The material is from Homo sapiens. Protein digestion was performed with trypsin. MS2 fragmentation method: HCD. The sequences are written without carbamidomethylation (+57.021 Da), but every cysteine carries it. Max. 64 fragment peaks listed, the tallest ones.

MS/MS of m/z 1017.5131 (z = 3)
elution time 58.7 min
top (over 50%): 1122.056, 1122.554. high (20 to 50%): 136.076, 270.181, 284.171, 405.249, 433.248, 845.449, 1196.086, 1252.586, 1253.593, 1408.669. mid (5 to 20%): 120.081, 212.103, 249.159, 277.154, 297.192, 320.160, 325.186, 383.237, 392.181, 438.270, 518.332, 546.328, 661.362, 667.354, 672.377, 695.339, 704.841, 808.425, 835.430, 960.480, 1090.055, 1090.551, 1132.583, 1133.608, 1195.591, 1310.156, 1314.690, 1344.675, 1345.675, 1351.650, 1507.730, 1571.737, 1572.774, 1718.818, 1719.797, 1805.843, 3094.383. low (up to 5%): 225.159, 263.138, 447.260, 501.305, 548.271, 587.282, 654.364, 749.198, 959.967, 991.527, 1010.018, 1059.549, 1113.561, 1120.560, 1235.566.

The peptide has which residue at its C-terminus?
Lysine, written K.

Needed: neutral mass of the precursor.
The neutral mass is 3049.517 Da, from (m/z − 1.00728) × 3.

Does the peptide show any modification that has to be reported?
Modified: yes (oxidation on M22).

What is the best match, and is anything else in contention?
LGVYIDFPGGILSFYGVEYDTM[+15.9949]TLVHK (confidence 99%)

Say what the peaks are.
y20²⁺+i at 1122.55, y20²⁺ at 1122.06, y10+i at 1253.59, b3 at 270.18, a4 at 405.25, y10 at 1252.59, immonium Y at 136.08, y12 at 1408.67, b4 at 433.25, y21²⁺+i at 1196.09, y7 at 845.45, y2 at 284.17, y13 at 1571.74, PGGI internal at 325.19, YID internal at 392.18, b7 at 808.43, immonium F at 120.08, y20-CH4SO²⁺+i at 1090.55, GVY internal at 320.16, y8 at 960.48, PGGIL internal at 438.27, YI-CO internal at 249.16, y21²⁺ at 1195.59, a5 at 518.33, YI internal at 277.15, y15 at 1805.84, y12-CH4SO+i at 1345.68, y20-CH4SO²⁺ at 1090.06, y12-CH4SO at 1344.68, y3 at 383.24, b5 at 546.33, y14 at 1718.82, b6 at 661.36, PGG internal at 212.10, b13-H2O at 1314.69, y11 at 1351.65, y12²⁺ at 704.84, VY internal at 263.14, y16²⁺ at 959.97, y9-CH4SO at 1059.55, y10-NH3 at 1235.57

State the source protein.
Tripartite motif-containing protein 16 (TRIM16, O95361), residues 495 to 521.